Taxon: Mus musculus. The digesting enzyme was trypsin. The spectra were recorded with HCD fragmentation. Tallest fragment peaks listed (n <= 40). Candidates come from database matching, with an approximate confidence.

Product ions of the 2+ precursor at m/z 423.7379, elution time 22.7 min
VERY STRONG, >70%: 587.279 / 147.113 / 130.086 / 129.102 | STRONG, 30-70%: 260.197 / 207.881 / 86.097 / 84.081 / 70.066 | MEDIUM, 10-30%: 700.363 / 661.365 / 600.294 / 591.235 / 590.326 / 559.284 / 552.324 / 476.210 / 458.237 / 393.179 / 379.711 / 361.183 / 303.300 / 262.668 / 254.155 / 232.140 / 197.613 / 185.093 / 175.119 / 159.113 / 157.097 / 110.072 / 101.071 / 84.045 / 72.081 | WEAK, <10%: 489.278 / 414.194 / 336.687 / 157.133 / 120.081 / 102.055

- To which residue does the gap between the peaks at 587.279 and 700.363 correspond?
  Observed difference: 113.084. Matching residue: leucine or isoleucine (L/I). Residue mass: 113.084.

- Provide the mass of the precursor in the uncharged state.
  845.461 Da, found by subtracting 1.00728 from the m/z and multiplying the difference by 2.

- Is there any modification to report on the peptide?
  Modifications to report: none.

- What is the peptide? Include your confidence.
  SVRDEIK
Posterior probability: 95%

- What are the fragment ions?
  Imm-V	72.081
Imm-E-H2O	84.045
Imm-K-NH3	84.081
Imm-L/I	86.097
Imm-E	102.055
y1-H2O	129.102
y1-NH3	130.086
y1	147.113
a2	159.113
y2	260.197
b4	458.237
a5	559.284
b5	587.279
b6	700.363

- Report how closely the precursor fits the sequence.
  m/z (calc) = 423.7376; error = +0.7 ppm.

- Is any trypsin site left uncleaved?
  The chain stayed uncut after R3, which makes 1.

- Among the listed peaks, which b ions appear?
  b4, b5 and b6.

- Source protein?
  Enhancer of mRNA-decapping protein 4 (Edc4, Q3UJB9), residues 1047 to 1053.